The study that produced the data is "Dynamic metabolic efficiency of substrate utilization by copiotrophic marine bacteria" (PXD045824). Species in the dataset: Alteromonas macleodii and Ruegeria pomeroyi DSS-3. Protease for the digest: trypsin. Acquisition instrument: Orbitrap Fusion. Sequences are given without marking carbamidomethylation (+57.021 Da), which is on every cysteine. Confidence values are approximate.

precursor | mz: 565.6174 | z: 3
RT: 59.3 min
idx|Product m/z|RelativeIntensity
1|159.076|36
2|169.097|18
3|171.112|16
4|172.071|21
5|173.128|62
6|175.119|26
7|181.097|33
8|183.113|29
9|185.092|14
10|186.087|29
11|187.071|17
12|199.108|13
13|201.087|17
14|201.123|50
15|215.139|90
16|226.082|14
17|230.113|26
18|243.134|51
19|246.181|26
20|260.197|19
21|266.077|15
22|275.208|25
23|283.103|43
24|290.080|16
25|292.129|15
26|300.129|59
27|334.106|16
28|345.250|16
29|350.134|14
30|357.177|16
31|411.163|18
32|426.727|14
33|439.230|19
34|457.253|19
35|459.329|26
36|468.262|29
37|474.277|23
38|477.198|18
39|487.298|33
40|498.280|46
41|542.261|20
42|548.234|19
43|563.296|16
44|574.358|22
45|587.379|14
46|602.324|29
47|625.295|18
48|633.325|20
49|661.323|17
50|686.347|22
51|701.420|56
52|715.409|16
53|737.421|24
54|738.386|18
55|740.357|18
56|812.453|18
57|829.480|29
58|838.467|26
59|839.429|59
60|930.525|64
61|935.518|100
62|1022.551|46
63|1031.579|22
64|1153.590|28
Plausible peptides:
* IENGQMSPTYDALKK 99%
Mods: none
Monoisotopic mass: 1693.8345 Da
Precursor error: -2.4 ppm
Intensity explained: 35%
Bond coverage: 10 of 14
Protein match: DNA-binding protein, putative (SPO2068, Q5LRQ7)
Protein positions: 59-73
Species: Ruegeria pomeroyi
Neutral mass: 1693.830 Da
Residues the ladder does not order: I1-E2, G4-Q5, A12-L13
Fragment annotation: [(215.139, "a2"), (243.134, "b2"), (275.208, "y2"), (300.129, "int NGQ"), (350.134, "int YDA"), (357.177, "b3"), (459.329, "y4"), (468.262, "y8++"), (477.198, "int PTYD"), (542.261, "b5"), (548.234, "int PTYDA"), (574.358, "y5"), (661.323, "y12-NH3++"), (737.421, "y6"), (838.467, "y7"), (935.518, "y8"), (1022.551, "y9"), (1153.590, "y10")]
Further peaks fit a co-eluting peptide: VTTQNLEVVK (2+, m/z 565.82): b2 201.123, y2 246.181, y3 345.250, y5 587.379, y6 701.420, y7 829.480, y8 930.525, y9 1031.579